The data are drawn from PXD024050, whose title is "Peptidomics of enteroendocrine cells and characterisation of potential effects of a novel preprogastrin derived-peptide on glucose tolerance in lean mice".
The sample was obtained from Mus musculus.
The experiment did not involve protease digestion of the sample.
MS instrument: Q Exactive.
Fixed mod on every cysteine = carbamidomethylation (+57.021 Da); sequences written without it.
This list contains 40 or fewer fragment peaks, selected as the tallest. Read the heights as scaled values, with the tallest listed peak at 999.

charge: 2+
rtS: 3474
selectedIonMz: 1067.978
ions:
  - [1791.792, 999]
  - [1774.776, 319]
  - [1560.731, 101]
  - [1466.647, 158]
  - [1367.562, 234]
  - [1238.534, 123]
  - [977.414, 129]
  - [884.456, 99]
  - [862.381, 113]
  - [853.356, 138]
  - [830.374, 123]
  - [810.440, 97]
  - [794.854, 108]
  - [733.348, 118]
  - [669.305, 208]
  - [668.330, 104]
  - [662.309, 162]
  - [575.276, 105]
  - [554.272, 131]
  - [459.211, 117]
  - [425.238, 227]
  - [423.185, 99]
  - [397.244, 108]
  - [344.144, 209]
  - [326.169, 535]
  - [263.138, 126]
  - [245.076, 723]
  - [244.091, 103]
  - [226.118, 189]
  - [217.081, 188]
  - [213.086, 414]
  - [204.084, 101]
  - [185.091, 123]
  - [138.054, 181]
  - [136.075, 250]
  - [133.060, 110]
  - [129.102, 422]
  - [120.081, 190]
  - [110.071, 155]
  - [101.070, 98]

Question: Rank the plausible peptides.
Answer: {"DEVPDLVENFDEASKNEAN": "98%"}

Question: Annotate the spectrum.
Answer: 120.081 immonium F | 133.060 y1 | 185.091 internal PD-CO | 213.086 internal PD | 217.081 a2 | 244.091 internal EN | 245.076 b2 | 326.169 internal EVP | 344.144 b3 | 423.185 b4-H2O | 425.238 internal VPDL | 575.276 y5 | 662.309 y6 | 669.305 b6 | 733.348 y7 | 862.381 y8 | 977.414 y9 | 1238.534 y11 | 1367.562 y12 | 1466.647 y13 | 1774.776 y16-NH3 | 1791.792 y16

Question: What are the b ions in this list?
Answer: b2, b3 and b6.